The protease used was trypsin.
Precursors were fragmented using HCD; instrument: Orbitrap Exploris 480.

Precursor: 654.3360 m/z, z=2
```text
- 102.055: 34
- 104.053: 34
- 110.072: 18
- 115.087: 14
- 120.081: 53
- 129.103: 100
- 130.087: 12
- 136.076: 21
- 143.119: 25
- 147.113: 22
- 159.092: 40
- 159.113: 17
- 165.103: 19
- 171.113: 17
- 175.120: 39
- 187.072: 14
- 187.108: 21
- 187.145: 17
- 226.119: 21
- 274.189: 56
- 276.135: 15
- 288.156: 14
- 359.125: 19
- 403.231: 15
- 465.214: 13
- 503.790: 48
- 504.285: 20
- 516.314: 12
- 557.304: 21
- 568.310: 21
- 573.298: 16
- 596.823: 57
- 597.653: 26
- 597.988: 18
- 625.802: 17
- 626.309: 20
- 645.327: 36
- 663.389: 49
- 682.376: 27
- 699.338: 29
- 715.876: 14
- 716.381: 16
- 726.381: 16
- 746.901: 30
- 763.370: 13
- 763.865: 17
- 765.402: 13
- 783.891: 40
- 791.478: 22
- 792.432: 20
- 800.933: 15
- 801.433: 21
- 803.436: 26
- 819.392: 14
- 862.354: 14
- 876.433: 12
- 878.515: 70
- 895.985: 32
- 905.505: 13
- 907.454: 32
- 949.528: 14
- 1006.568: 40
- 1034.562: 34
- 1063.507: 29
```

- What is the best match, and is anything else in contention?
  DGEGASKFLEVR (secure)

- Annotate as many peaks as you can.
  - immonium E, 102.055
- immonium F, 120.081
- y1, 175.120
- y2, 274.189
- b4, 359.125
- y3, 403.231
- y9^2+, 503.790
- y4, 516.314
- y10^2+, 568.310
- y11^2+, 596.823
- prec-18^2+, 645.327
- y5, 663.389
- y6, 791.478
- y7, 878.515
- y9, 1006.568

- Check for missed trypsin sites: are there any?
  missed=1; after K7.

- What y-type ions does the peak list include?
  y1, y2, y3, y4, y5, y6, y7, y9, y10 and y11.

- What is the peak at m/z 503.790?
  The m/z 503.790 peak is y9^2+, meaning the last 9 residues (GASKFLEVR), charge 2+.